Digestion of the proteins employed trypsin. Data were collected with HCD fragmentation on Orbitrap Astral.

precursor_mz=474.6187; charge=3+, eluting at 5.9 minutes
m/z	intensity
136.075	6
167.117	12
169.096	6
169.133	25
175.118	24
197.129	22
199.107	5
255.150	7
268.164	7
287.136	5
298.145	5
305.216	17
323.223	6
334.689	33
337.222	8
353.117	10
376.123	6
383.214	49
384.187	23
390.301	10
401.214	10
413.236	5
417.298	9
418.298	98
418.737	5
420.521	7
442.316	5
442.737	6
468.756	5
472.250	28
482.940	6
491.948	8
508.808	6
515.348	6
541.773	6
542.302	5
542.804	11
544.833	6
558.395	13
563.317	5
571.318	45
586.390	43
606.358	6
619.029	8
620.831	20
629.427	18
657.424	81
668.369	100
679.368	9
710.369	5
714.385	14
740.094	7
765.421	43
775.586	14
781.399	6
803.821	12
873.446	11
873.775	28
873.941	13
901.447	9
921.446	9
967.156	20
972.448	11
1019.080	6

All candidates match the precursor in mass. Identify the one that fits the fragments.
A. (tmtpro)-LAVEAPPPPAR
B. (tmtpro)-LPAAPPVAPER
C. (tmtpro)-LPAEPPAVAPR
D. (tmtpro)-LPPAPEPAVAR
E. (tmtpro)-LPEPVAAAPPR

Option B.

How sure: 0.99
Peak labels:
ion	m/z
PA internal	169.096
PV-CO internal	169.133
y1	175.118
PV internal	197.129
PVA internal	268.164
y2-NH3	287.136
tag ion	305.216
y6++	334.689
y7++	383.214
y3-NH3	384.187
a1	390.301
y3	401.214
b1	418.298
y8++	418.737
y4	472.250
b2	515.348
a3	558.395
y5	571.318
b3	586.390
a4	629.427
b4	657.424
y6	668.369
y7	765.421